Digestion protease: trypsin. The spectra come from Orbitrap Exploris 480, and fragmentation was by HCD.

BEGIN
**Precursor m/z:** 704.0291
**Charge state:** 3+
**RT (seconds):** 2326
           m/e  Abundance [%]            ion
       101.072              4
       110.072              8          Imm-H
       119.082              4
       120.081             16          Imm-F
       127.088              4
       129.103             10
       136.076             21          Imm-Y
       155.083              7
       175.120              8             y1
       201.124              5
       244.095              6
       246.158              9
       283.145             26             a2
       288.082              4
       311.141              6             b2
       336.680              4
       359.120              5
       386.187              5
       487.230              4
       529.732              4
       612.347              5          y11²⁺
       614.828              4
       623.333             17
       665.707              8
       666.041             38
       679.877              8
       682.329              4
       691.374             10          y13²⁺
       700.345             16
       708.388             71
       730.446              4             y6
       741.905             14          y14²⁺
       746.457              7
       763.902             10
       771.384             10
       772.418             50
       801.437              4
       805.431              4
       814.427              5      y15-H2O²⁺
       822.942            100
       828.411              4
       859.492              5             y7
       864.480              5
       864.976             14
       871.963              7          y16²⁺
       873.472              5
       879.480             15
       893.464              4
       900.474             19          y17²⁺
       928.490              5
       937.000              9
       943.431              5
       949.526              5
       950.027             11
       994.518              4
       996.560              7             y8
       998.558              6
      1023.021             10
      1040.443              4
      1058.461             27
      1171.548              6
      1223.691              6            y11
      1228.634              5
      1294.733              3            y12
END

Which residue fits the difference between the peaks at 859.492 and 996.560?
Observed difference: 137.068. Matching residue: histidine (H). Residue mass: 137.059.

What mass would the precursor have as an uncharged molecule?
Multiplying (m/z − 1.00728) by 3 gives a neutral mass of 2109.065 Da.

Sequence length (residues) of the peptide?
Its length is 19 residues.

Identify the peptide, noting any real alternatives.
* YFGPYTSAGAVHETLDLLR (0.99)
Probable second peptide in the scan: TFHTGGVAGDDITQGLPRVEELFEAR [z=4] - y2 = 246.158; b3 = 386.187; b4 = 487.230; b7 = 700.345; b8 = 771.384; b9 = 828.411; b10 = 943.431; b11 = 1058.461; b12 = 1171.548